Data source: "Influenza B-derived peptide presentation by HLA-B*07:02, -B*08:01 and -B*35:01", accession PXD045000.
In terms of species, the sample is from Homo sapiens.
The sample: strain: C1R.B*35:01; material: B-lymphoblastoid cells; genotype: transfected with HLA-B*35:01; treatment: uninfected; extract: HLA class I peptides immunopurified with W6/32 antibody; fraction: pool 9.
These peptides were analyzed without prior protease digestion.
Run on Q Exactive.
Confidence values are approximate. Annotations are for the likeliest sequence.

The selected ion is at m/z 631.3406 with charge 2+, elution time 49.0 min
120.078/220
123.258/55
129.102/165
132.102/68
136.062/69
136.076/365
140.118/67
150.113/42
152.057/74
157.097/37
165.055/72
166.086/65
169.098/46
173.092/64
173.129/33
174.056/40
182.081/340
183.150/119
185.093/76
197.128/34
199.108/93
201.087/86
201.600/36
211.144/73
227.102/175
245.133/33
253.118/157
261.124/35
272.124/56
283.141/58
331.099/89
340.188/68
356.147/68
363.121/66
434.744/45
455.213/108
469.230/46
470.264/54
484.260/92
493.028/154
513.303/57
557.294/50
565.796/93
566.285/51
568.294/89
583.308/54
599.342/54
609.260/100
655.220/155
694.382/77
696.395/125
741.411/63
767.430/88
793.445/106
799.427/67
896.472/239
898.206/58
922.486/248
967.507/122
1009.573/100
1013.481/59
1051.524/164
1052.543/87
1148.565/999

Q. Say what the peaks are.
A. 182.081: y1 +Y; 253.118: y2 +A; 566.285: y5 +IAE; 694.382: y6 +K; 793.445: y7 +V; 922.486: y8 +E; 1051.524: y9 +E; 1148.565: y10 +P; 211.144: b2 +LP; 340.188: b3 +E; 469.230: b4 +E; 568.294: b5 +V; 696.395: b6 +K; 1009.573: b9 +IAE; 565.796: y10-H2O++; 183.150: a2; 173.092: internal-AE-CO; 199.108: internal-PE-CO; 201.087: internal-AE; 227.102: internal-PE; 272.124: internal-AEA; 356.147: internal-PEE; 455.213: internal-PEEV; 583.308: internal-PEEVK; 136.076: imm. Y

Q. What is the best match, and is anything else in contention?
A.
* LPEEVKIAEAY (prob. 0.99)

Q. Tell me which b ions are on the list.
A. b2, b3, b4, b5, b6 and b9.

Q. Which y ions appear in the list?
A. y1, y2, y5, y6, y7, y8, y9 and y10.

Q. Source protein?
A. ADP-ribosylation factor-binding protein GGA1 (GGA1, Q9UJY5), residues 126 to 136.